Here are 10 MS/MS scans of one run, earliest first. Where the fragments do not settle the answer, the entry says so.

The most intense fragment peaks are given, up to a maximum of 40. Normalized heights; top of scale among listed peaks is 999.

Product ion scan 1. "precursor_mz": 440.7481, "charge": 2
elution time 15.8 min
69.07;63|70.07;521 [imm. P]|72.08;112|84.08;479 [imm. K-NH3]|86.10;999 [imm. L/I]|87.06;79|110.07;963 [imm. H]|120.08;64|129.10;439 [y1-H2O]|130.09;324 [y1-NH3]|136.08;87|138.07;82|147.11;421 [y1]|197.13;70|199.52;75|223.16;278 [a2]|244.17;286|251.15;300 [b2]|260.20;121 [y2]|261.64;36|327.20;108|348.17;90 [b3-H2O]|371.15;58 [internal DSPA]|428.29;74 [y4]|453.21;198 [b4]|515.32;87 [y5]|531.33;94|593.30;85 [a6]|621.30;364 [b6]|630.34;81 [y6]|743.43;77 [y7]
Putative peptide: HLDSPAIK, probability 0.99
Calculated mass: 879.4814 Da
Explained intensity: 84%

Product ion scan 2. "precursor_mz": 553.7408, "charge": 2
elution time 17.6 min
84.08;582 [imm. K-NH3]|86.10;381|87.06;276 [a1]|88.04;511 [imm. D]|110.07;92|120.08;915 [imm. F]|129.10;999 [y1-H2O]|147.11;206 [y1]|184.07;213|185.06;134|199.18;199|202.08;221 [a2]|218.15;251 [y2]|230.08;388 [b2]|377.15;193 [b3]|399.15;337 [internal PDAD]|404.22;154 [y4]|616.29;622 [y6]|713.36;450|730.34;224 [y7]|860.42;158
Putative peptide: NDFNPDADAK, probability 0.99
Calculated mass: 1105.4676 Da
Explained intensity: 78%

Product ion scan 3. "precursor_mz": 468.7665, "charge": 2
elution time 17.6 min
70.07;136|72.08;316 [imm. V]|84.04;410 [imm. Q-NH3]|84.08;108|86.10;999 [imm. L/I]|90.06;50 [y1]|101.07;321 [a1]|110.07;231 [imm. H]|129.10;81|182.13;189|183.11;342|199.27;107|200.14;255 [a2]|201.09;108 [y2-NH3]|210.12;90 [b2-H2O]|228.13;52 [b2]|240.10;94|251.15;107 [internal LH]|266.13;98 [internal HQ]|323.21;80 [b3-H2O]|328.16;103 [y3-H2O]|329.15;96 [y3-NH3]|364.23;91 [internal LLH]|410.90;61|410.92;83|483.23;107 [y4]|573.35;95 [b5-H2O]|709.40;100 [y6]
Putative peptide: QVLLHQQA, probability 0.55

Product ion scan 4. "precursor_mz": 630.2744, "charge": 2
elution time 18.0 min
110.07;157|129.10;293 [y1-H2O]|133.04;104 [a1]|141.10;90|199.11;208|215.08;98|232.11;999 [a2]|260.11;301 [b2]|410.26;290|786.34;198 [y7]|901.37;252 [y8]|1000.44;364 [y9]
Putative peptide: C(+57.02)VVDC(+57.02)GTGYTK, probability 0.90
Calculated mass: 1258.5322 Da
Explained intensity: 75%

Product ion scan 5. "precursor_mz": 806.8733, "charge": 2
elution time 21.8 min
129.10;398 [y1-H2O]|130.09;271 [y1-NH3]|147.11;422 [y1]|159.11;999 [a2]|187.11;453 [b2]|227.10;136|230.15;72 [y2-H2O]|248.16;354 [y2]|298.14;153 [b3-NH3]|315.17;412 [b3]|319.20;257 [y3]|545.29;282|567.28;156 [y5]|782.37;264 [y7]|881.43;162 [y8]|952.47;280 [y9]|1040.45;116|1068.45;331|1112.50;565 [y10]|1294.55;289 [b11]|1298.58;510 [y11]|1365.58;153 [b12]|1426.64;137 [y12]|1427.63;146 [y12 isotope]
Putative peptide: SVQWC(+57.02)AVSQPEATK, carrying a sodium ion in place of a proton (+21.982 Da) at an undetermined site, probability 0.90

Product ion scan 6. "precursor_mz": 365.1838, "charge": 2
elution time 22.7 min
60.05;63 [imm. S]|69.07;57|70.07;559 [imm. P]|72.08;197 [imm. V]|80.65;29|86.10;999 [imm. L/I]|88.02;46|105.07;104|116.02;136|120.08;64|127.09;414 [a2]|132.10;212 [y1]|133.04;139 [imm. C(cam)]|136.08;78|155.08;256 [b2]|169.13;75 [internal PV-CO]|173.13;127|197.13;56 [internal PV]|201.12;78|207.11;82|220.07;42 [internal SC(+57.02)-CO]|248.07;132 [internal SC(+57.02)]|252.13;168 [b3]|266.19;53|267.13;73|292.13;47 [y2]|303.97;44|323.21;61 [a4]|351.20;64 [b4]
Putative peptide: GPPVSC(+57.02)I, probability 0.95
Calculated mass: 728.3527 Da
Explained intensity: 78%

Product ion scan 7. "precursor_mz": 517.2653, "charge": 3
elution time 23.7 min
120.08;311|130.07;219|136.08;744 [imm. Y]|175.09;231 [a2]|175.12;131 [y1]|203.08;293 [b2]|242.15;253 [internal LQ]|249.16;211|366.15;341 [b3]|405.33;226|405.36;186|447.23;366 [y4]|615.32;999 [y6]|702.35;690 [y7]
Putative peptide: MAYLQIQSPAGQSR, probability 0.90
Calculated mass: 1548.7719 Da
Explained intensity: 78%

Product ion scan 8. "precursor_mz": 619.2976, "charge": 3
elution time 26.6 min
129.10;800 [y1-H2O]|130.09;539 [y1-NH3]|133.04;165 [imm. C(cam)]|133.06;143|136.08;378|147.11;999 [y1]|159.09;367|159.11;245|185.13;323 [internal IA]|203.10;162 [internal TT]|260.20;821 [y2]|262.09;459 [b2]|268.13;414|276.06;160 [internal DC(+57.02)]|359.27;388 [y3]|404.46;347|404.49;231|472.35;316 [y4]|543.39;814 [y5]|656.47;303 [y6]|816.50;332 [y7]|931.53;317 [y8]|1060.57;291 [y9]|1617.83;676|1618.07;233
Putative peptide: TC(+57.02)SSASTTEDC(+57.02)IALVLK, probability 0.99
Calculated mass: 1854.8703 Da
Explained intensity: 70%

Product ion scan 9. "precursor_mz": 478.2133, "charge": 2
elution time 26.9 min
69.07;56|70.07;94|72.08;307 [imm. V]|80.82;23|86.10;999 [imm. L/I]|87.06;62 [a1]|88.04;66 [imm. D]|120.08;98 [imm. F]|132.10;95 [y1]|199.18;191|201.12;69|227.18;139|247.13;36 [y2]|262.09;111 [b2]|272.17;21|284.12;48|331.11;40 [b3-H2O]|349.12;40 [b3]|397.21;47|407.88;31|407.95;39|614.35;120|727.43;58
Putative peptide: NM(+15.99)SFVNDL, probability 0.60

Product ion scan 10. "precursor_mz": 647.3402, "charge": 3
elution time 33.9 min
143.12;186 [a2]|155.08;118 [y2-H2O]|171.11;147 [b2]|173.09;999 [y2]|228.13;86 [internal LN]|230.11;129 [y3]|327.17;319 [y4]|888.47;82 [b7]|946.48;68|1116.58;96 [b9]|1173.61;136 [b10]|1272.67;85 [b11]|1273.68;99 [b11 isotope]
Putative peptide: VALFRDWIDGVLNNPGPG, probability 0.90
Calculated mass: 1938.9952 Da
Explained intensity: 97%

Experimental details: Material from Homo sapiens was analysed. Quantitative label-free proteomics of neutrophil extracellular trap (NET) proteins released by ultra-pure neutrophils stimulated with PMA (NOX2-dependent) or the calcium ionophore A23187 (NOX2-independent) for 4 h. These runs hold NETs from three healthy donors, each stimulated with both agonists; the wider study also compares rheumatoid arthritis and lupus neutrophils. Experimental condition: material: neutrophil extracellular trap proteins (nuclease-released); treatment: PMA (phorbol 12-myristate 13-acetate); dose: 50 nM; time: 4 h stimulation; medium: RPMI 1640 with 2% human AB serum. The proteins were cleaved with trypsin. MS instrument: Q Exactive.